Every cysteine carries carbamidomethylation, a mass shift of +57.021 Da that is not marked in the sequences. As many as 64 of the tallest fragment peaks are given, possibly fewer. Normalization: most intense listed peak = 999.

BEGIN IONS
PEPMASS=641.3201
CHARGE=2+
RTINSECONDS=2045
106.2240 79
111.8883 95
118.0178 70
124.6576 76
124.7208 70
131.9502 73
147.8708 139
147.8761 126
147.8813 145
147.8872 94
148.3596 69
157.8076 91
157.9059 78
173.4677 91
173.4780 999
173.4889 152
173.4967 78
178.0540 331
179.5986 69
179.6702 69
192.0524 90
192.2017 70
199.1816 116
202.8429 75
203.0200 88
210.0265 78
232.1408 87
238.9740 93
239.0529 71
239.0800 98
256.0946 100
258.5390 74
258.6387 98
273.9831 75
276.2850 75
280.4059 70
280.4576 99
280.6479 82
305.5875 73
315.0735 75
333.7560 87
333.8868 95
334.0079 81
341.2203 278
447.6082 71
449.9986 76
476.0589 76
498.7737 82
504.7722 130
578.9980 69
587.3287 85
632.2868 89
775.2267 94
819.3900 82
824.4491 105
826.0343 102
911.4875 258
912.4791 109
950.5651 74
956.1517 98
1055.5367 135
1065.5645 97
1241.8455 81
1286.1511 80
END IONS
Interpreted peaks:
824.4491	y7
911.4875	y8 +S
504.7722	y9 2+ +P
1065.5645	y10 +G
256.0946	b3-H2O
Assignment: DTGPSSYQVSLK (90%)
Modified residues: none; Molecular formula: C55H88N14O21; Monoisotopic mass: 1280.6248 Da; Precursor mass error: +0.6 ppm; Explained intensity: 10%; Backbone bonds with an ion: 4 of 11; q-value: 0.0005

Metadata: The analysed material came from Nitratidesulfovibrio vulgaris str. Hildenborough. The sample: strain: Hildenborough DSM 644; material: whole cell pellet; treatment: no sulfamethoxazole; dose: 0 µM; medium: hydrogen, acetate, sulfate; time: day 31, late stationary phase; extract: tryptic digest of crude extract. Digestion protease: trypsin. Recorded with HCD fragmentation (instrument: Orbitrap Fusion).